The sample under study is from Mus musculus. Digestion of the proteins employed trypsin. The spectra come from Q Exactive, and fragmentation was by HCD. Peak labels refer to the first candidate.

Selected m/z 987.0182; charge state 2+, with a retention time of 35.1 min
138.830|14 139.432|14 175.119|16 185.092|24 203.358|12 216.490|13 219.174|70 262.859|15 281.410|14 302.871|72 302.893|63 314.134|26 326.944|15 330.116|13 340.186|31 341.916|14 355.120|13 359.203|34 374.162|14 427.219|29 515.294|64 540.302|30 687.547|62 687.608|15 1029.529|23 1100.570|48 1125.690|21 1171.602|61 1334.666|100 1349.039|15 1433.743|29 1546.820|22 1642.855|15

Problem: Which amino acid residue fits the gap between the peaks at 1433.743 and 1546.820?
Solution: The gap comes to 113.077. The residue that fits is leucine or isoleucine (L/I), residue mass 113.084.

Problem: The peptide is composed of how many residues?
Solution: The peptide is 19 residues long.

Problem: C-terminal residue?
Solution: Arginine, symbol R.

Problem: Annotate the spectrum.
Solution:
* 175.119 = y1
* 185.092 = b2
* 314.134 = b3
* 340.186 = PQ(deam)L internal
* 359.203 = y3
* 427.219 = b4
* 515.294 = y5
* 540.302 = b5
* 1029.529 = y10
* 1100.570 = y11
* 1171.602 = y12
* 1334.666 = y13
* 1433.743 = y14
* 1546.820 = y15

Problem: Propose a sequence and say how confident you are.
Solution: SPQ(deam)LLVYAATNLADGVPSR
P(correct): 0.99

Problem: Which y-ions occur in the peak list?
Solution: y1, y3, y5, y10, y11, y12, y13, y14 and y15.

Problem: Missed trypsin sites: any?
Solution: It has none.

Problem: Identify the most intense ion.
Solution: That's y13 at m/z 1334.666, in other words the last 13 residues (YAATNLADGVPSR), charge 1+.